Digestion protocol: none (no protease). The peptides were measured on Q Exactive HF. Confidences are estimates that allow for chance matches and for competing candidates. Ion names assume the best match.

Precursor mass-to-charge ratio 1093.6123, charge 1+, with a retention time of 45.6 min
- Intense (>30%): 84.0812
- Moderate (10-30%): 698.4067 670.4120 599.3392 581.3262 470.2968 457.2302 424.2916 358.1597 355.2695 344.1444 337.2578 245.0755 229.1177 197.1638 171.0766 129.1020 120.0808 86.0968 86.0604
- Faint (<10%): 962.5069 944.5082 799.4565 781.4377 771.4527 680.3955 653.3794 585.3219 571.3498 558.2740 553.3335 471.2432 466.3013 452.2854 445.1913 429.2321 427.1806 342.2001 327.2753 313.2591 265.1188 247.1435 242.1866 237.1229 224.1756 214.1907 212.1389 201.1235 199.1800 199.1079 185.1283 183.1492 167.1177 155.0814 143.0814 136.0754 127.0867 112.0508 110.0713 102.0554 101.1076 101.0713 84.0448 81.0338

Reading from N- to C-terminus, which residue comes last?
Leucine or isoleucine (L/I)

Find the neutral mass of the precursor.
Neutral mass = 1 × (m/z − 1.00728) = 1092.605 Da.

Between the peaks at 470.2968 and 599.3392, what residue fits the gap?
The peaks are 129.0424 apart, matching glutamate (E) with residue mass 129.0426.

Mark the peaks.
- immonium E-H2O, 84.0448
- immonium K-NH3, 84.0812
- immonium L/I, 86.0968
- a1, 101.1076
- immonium E, 102.0554
- immonium Y, 136.0754
- a2, 214.1907
- b2, 242.1866
- a3, 327.2753
- LLD internal, 342.2001
- DEV internal, 344.1444
- b3, 355.2695
- LDE internal, 358.1597
- DEVT internal, 445.1913
- b4-H2O, 452.2854
- LDEV internal, 457.2302
- b4, 470.2968
- LLDE internal, 471.2432
- b5-H2O, 581.3262
- b5, 599.3392
- a6, 670.4120
- b6-H2O, 680.3955
- b6, 698.4067
- b7-H2O, 781.4377
- b7, 799.4565
- b8-H2O, 944.5082

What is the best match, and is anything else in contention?
KLLDEVTYL - firm, 99%

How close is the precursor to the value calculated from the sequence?
The m/z calculates to 1093.6140, so the error is -1.5 ppm.